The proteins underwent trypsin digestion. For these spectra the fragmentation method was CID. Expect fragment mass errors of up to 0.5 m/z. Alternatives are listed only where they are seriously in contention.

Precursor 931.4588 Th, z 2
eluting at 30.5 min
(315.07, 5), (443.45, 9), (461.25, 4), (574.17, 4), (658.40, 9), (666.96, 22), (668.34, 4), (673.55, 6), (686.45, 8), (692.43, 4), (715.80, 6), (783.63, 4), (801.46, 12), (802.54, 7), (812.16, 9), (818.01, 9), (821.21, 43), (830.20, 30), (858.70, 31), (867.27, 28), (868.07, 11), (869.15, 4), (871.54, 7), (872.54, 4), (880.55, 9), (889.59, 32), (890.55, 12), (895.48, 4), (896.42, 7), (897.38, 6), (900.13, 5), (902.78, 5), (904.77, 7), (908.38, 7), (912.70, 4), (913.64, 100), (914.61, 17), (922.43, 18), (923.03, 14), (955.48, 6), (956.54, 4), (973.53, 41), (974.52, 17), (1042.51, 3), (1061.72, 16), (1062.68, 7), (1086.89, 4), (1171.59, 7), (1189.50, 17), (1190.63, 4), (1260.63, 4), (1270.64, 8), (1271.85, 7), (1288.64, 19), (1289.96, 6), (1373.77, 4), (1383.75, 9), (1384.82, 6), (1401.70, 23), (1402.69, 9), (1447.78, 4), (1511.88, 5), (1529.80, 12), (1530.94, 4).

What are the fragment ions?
{"y4": 461.25, "a6": 658.40, "y12²⁺": 666.96, "b6-H2O": 668.34, "y6": 673.55, "b6": 686.45, "b7": 801.46, "y7": 802.54, "b15-H2O²⁺": 821.21, "b15²⁺": 830.20, "b16²⁺": 858.70, "y16²⁺": 867.27, "y8-H2O": 871.54, "y8": 889.59, "y8 isotope": 890.55, "precursor-H2O²⁺": 922.43, "b9-H2O": 955.48, "b9": 973.53, "b9 isotope": 974.52, "b10-H2O": 1042.51, "y10": 1061.72, "y10 isotope": 1062.68, "b11-H2O": 1171.59, "b11": 1189.50, "b11 isotope": 1190.63, "a12": 1260.63, "b12-H2O": 1270.64, "b12": 1288.64, "a13": 1373.77, "b13-H2O": 1383.75, "b13": 1401.70, "b13 isotope": 1402.69, "y13": 1447.78, "b14-H2O": 1511.88, "b14": 1529.80, "b14 isotope": 1530.94}

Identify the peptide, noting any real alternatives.
EVSVDRDGDSEVLKEGK
Conf.: 99%

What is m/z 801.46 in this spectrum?
At m/z 801.46 the ion is b7, which denotes the first 7 residues (EVSVDRD), charge 1+.

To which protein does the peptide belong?
Ig-like domain (Group 3) (SAMN02745229_03264, A0A1M6C3D4, Butyrivibrio fibrisolvens), residues 1178 to 1194.

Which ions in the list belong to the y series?
y4, y6, y7, y8, y10, y12, y13 and y16.